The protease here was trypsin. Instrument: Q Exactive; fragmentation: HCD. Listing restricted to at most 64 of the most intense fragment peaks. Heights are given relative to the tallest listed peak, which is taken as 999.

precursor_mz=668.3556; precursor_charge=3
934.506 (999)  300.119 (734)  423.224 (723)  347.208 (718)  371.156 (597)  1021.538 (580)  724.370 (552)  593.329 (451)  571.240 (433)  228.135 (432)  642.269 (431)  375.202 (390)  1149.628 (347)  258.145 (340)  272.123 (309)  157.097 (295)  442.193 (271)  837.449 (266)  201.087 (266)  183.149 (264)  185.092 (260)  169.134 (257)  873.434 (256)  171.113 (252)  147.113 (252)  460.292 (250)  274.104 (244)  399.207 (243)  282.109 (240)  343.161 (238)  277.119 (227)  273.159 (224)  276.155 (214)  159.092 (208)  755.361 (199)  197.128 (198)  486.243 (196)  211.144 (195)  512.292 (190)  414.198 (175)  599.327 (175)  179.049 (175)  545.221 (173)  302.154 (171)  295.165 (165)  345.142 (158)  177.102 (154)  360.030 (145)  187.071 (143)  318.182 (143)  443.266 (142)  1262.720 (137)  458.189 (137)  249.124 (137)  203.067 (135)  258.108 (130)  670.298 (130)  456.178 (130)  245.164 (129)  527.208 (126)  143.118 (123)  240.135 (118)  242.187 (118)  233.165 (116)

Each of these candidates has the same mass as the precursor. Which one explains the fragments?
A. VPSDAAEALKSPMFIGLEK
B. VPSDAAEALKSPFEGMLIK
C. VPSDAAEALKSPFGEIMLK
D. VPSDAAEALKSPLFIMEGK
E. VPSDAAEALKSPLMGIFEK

Best fit: E
Matches among the b and y ions: 9 for A, 8 for B, 8 for C, 9 for D and 12 for E.

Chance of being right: 0.99
Fragment matches: 147.113 [y1] | 169.134 [a2] | 197.128 [b2] | 258.108 [internal DAA] | 258.145 [y2-H2O] | 272.123 [internal AAE] | 274.104 [internal SDA] | 276.155 [y2] | 282.109 [internal PSD-H2O] | 300.119 [internal PSD] | 302.154 [internal LMG] | 318.182 [internal GIF] | 343.161 [internal AAEA] | 345.142 [internal SDAA] | 371.156 [internal PSDA] | 399.207 [internal PLMG] | 423.224 [y3] | 442.193 [internal PSDAA] | 512.292 [internal PLMGI] | 593.329 [y5] | 670.298 [b7] | 724.370 [y6] | 837.449 [y7] | 934.506 [y8] | 1021.538 [y9] | 1149.628 [y10] | 1262.720 [y11]